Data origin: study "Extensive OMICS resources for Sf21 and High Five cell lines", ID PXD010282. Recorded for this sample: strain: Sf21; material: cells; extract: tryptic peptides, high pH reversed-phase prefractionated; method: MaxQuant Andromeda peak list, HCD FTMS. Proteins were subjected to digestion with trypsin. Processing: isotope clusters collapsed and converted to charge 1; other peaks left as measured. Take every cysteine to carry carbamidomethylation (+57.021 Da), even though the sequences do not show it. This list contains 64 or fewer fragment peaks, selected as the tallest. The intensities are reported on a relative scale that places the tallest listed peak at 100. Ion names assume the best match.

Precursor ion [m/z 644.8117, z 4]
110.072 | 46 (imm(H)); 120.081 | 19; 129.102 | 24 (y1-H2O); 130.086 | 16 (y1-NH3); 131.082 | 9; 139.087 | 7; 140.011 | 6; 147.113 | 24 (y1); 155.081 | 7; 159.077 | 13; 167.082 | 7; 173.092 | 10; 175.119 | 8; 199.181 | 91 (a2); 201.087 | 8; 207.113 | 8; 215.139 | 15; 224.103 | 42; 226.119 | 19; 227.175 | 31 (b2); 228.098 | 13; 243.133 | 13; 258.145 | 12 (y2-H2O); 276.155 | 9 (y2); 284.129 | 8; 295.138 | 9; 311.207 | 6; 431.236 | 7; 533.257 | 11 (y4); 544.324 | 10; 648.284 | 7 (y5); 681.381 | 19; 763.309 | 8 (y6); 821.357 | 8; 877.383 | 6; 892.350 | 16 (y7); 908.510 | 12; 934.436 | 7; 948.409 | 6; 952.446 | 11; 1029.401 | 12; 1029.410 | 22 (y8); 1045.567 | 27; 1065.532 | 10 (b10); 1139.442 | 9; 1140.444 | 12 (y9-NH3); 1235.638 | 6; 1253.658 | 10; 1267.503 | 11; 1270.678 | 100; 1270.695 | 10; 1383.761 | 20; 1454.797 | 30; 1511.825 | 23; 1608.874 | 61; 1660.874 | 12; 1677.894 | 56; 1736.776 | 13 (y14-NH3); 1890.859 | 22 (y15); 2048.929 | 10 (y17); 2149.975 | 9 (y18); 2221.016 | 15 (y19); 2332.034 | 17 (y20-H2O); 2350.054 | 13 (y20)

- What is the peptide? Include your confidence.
  1. ILEATSAHQNLIQQHEDDEQEK [0.99]

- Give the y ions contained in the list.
  y1, y2, y4, y5, y6, y7, y8, y15, y17, y18, y19 and y20.

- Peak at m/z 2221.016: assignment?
  The m/z 2221.016 peak is y19, meaning the last 19 residues (ATSAHQNLIQQHEDDEQEK), charge 1+.

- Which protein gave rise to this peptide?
  Protein MCM10 homolog (SFRICE_024020, A0A2H1W6P2, Spodoptera frugiperda), residues 559 to 580; the same sequence is also encoded elsewhere (other genes: 1).